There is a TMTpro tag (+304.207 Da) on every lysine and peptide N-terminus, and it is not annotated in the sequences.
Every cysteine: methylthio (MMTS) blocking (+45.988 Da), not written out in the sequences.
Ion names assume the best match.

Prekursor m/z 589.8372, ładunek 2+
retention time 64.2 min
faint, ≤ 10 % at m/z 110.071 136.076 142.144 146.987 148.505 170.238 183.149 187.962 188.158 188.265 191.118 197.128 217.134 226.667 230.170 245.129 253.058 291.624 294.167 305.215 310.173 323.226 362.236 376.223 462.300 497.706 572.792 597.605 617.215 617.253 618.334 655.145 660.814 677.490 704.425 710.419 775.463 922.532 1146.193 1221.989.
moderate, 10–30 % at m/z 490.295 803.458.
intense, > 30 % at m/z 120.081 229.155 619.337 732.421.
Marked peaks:
229.155	y_2 +PL
376.223	y_3 +F
362.236	b_1 +G
490.295	b_2 +Q
619.337	b_3 +E
732.421	b_4 +L
803.458	b_5 +A
462.300	a_2
704.425	a_4
775.463	a_5
217.134	internal FP-CO
245.129	internal FP
120.081	F immonium
305.215	whole tag
Candidate sequences:
1. GQELAFPL: confident, 98%
Mods: only the fixed ones | Precursor mass error: -5.9 ppm | Share of listed intensity explained: 83% | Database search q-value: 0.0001 | Protein match: Elongation factor 1-gamma (EEF1G, P26641) | Organism: Homo sapiens | Measured neutral mass: 1177.660 Da | Specificity: one end was not made by the enzyme

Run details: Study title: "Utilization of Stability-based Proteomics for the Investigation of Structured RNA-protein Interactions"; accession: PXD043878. Species sampled: Homo sapiens. Proteolysis was carried out with trypsin. Data were collected with HCD fragmentation on Orbitrap Exploris 480.